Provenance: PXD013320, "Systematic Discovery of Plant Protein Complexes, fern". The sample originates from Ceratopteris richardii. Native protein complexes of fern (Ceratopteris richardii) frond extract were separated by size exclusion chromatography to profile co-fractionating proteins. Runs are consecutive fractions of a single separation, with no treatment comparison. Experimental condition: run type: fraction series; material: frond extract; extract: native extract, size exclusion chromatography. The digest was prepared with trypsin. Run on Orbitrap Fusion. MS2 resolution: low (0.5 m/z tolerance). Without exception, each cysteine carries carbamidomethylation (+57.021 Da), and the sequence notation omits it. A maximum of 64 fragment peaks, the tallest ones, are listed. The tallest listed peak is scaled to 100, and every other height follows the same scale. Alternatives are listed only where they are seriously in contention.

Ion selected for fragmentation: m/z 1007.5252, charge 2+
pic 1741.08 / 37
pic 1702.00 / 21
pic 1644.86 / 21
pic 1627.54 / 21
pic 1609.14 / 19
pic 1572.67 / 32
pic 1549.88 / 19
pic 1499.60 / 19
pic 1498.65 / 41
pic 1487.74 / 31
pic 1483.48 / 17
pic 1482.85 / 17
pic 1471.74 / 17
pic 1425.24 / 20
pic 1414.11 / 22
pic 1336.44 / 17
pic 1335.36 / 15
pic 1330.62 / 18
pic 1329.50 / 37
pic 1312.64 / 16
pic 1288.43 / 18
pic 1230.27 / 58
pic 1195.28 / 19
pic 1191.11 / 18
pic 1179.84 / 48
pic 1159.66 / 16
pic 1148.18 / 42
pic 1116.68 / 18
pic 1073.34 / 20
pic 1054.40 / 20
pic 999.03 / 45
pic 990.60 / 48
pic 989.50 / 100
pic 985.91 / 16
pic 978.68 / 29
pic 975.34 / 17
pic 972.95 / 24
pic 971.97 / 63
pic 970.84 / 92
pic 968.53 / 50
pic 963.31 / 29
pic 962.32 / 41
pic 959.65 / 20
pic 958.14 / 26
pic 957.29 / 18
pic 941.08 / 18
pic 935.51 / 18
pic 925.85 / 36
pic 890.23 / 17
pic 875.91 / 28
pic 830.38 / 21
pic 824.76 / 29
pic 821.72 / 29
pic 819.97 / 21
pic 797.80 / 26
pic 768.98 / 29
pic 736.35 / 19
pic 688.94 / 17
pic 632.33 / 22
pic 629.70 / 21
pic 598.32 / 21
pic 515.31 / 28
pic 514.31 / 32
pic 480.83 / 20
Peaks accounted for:
mz,ion
514.31,y4
830.38,y7
1159.66,y10
1230.27,y11
1329.50,y12
1487.74,y14
1312.64,b14
1330.62,y12 isotope
Possible sequences: {"TPAASVSAVATEVQTSPLER": "90%"}
Modified residues: none; Calculated monoisotopic mass: 2013.0378 Da; Explained intensity: 13%; Cleavages seen: 7 of 19; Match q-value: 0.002